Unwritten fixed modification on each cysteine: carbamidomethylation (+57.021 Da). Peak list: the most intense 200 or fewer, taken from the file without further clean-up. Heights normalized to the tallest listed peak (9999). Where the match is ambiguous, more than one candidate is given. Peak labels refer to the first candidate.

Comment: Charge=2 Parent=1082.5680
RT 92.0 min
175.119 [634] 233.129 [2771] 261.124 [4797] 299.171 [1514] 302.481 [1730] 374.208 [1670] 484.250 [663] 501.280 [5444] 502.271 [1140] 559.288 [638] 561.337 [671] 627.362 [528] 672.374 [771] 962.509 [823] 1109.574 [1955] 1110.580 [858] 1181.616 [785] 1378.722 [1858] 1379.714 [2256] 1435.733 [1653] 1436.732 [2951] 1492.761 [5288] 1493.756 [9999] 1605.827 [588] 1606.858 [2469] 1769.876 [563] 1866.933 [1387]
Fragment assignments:
mz,ion
175.119,y1 +R
501.280,y4 +PTQ
962.509,y8
1109.574,y9 +F
1378.722,y12 +PTA
1435.733,y13 +G
1492.761,y14 +G
1605.827,y15 +I
299.171,b3 +LGQ
559.288,b5 +PY
672.374,b6 +I
1436.732,b14
484.250,y4-NH3
233.129,internal-PY-CO
261.124,internal-PY
374.208,internal-PYI
502.271,internal-QPYI
1110.580,y9+i
1379.714,y12+i
Interpretation: LGQPYIGGPTAFSFNIPTQR, probability 99%
Chemical formula: C100H150N26O28
Calculated monoisotopic mass: 2163.1113 Da
Precursor mass error: +4.7 ppm
Explained intensity: 68%
Measured neutral mass: 2163.121 Da

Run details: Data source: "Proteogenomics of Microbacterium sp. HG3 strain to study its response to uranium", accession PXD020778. Taxonomy: Microbacterium sp. Conditions of this sample: strain: HG3. Digestion protease: trypsin. Acquisition instrument: Q Exactive HF.